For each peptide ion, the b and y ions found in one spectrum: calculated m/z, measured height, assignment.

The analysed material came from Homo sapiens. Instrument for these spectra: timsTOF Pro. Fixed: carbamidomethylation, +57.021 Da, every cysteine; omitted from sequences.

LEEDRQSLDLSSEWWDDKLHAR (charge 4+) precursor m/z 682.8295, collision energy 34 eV
  312.701;1000 y5++
  372.177;563 b3
  386.185;653 b6++
  429.701;605 b7++
  613.807;581 y9++
  643.305;569 b5
  678.328;545 y10++
  739.421;437 y6
  765.360;545 y12++
  854.448;365 y7
  858.395;443 b7
  971.479;126 b8
  1040.527;144 y8
  1086.506;281 b9
  1121.554;126 y18++
  1173.548;293 b19++
  1226.607;653 y9

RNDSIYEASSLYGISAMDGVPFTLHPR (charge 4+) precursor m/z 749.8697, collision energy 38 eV
  434.245;673 y7++
  439.704;1000 b7++
  473.210;333 b4
  522.315;552 y4
  586.294;400 b5
  623.362;509 y5
  714.359;606 y13++
  728.839;788 b13++
  749.358;467 b6
  770.431;364 y6
  867.484;830 y7
  878.400;854 b7
  880.943;576 y16++
  937.485;461 y17++
  949.437;321 b8
  966.552;497 y8
  981.001;545 y18++
  1023.573;503 y9
  1036.469;515 b9
  1123.501;273 b10
  1138.600;358 y10
  1236.585;121 b11
  1269.641;218 y11
  1399.649;200 b12
  1427.710;448 y13
  1456.670;212 b13

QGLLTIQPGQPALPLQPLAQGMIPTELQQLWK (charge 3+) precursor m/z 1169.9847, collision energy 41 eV
  446.276;373 y3
  513.303;657 b5
  523.287;582 y8++
  571.814;1000 y9++
  574.335;530 y4
  626.387;522 b6
  628.356;560 y10++
  754.446;515 b7
  908.520;567 b9
  1036.579;463 b10
  1047.574;507 y18++
  1096.101;642 y19++
  1142.620;67 y9
  1152.643;351 y20++
  1255.704;373 y10
  1317.753;373 b13
  1377.754;627 y25++
  1443.766;336 y12
  1527.889;351 b15

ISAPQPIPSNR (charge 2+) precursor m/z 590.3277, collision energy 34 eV
  376.194;436 y3
  473.247;417 y4
  586.331;622 y5
  683.383;1000 y6
  811.442;346 y7
  908.495;160 y8
  979.532;276 y9
  1066.564;212 y10

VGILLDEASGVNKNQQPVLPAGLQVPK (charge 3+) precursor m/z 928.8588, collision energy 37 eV
  270.181;423 b3
  383.265;409 b4
  471.293;232 y4
  496.349;536 b5
  559.850;600 y11++
  611.376;132 b6
  623.880;427 y12++
  641.398;318 y6
  687.909;486 y13++
  705.883;314 b14++
  712.435;345 y7
  740.419;182 b7
  769.912;495 b15++
  809.488;459 y8
  811.456;582 b8
  833.942;1000 b16++
  865.999;100 y16++
  898.488;232 b9
  915.533;304 y17++
  922.572;459 y9
  932.002;250 b18++
  944.044;245 y18++
  955.509;264 b10
  987.560;736 y19++
  988.544;636 b19++
  1021.640;264 y10
  1023.079;159 y20++
  1054.578;332 b11
  1118.693;518 y11
  1145.114;464 y22++
  1168.621;245 b12
  1201.656;264 y23++
  1246.752;291 y12
  1488.853;127 y14
  1666.876;186 b16

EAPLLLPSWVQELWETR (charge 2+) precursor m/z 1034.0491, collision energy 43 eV
  405.209;97 y3
  411.224;1000 b4
  524.308;828 b5
  591.289;634 y4
  637.392;882 b6
  833.415;667 y6
  961.474;914 y7
  1007.556;548 b9
  1060.542;667 y8
  1333.654;430 y10
  1430.706;387 y11

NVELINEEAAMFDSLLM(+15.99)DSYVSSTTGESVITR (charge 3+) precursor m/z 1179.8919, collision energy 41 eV
  276.167;548 y2
  389.251;554 y3
  456.245;478 b4
  488.319;325 y4
  569.329;134 b5
  575.351;1000 y5
  618.825;701 y12++
  704.394;344 y6
  743.873;439 y14++
  761.415;274 y7
  862.463;408 y8
  941.457;280 b8
  963.511;458 y9
  1012.495;312 b9
  1050.543;338 y10
  1083.532;446 b10
  1137.575;344 y11
  1214.572;408 b11
  1236.643;172 y12
  1361.641;465 b12

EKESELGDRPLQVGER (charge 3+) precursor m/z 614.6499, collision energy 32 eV
  351.201;1000 y6++
  361.183;866 y3
  387.187;798 b3
  399.727;370 y7++
  460.251;109 y4
  477.778;983 y8++
  522.751;563 b9++
  535.291;899 y9++
  563.802;849 y10++
  588.310;655 y5
  620.344;471 y11++
  684.865;782 y12++
  701.394;664 y6
  728.381;807 y13++
  792.902;689 y14++
  798.447;370 y7

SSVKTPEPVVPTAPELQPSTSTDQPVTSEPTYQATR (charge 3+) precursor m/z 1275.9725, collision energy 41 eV
  475.262;714 y4
  647.356;1000 b13++
  836.426;562 y7
  880.975;812 b17++
  965.469;80 y8
  1024.567;223 b10
  1033.487;741 y19++
  1239.124;643 b24++
  1477.728;312 y13

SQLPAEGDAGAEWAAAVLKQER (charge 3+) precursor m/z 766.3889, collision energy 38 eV
  216.098;515 b2
  304.162;264 y2
  329.182;749 b3
  386.737;497 y6++
  432.220;546 y3
  497.272;141 b5
  560.315;749 y4
  586.333;436 y10++
  626.314;282 b6
  650.854;693 y11++
  673.399;423 y5
  750.402;393 y14++
  772.468;374 y6
  836.426;1000 y16++
  843.505;356 y7
  900.947;509 y17++
  914.542;368 y8
  984.992;951 y19++
  985.579;178 y9
  1041.534;454 y20++
  1171.658;368 y10
  1383.618;374 b14

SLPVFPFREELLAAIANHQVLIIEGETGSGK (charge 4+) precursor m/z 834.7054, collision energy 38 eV
  291.166;268 y3
  348.188;618 y4
  439.217;586 y9++
  449.235;465 y5
  544.313;490 b5
  635.299;522 y7
  734.394;388 y14++
  764.342;484 y8
  785.935;917 b14++
  791.415;490 y15++
  826.934;408 y16++
  877.426;624 y9
  883.476;644 y17++
  918.994;535 y18++
  954.513;452 y19++
  990.510;1000 y10
  1003.547;210 b18++
  1011.055;567 y20++
  1067.597;828 y21++
  1073.578;382 b9
  1103.594;490 y11
  1117.110;675 b20++
  1202.663;159 y12
  1286.736;64 b23++
  1396.751;478 y26++

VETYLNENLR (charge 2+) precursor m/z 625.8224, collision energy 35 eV
  229.118;234 b2
  330.166;152 b3
  402.246;168 y3
  531.289;306 y4
  606.313;177 b5
  645.331;1000 y5
  720.356;143 b6
  758.416;812 y6
  849.399;184 b7
  921.479;205 y7
  1022.527;485 y8
  1151.569;207 y9

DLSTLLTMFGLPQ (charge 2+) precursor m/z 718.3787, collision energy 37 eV
  229.118;412 b2
  244.129;915 y2
  316.150;542 b3
  357.213;1000 y3
  414.235;356 y4
  417.198;56 b4
  530.282;441 b5
  561.303;559 y5
  643.366;429 b6
  692.344;215 y6
  744.414;271 b7
  793.391;254 y7
  875.454;525 b8
  906.475;288 y8